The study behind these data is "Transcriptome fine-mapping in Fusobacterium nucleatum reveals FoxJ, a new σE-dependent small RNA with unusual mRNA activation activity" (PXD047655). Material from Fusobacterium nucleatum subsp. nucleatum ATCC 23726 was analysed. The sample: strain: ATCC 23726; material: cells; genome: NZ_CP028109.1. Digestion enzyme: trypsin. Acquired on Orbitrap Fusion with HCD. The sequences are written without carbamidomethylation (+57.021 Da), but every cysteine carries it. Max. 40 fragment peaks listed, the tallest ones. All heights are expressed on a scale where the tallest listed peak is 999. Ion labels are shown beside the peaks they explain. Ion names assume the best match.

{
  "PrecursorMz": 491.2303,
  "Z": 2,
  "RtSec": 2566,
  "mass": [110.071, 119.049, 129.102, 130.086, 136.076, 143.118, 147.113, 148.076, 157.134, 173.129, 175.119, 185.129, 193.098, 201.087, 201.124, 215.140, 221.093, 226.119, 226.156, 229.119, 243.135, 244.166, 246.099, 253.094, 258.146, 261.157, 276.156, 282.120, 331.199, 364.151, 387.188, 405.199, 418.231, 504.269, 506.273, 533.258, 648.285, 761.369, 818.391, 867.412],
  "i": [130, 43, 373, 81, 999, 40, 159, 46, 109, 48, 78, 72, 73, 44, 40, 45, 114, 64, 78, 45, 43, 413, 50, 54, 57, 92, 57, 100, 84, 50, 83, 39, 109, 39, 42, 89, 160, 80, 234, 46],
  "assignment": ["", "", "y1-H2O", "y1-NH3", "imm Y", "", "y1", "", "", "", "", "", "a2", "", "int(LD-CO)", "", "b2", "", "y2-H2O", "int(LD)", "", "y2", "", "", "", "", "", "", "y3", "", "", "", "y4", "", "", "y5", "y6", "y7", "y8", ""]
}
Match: YGLDDSSPK
Probability: 0.99
Mods: none
Formula: C42H64N10O17
Error: +1.0 ppm
Explained intensity: 68%
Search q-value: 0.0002
Precursor neutral mass: 980.446 Da
Residues the ladder does not order: none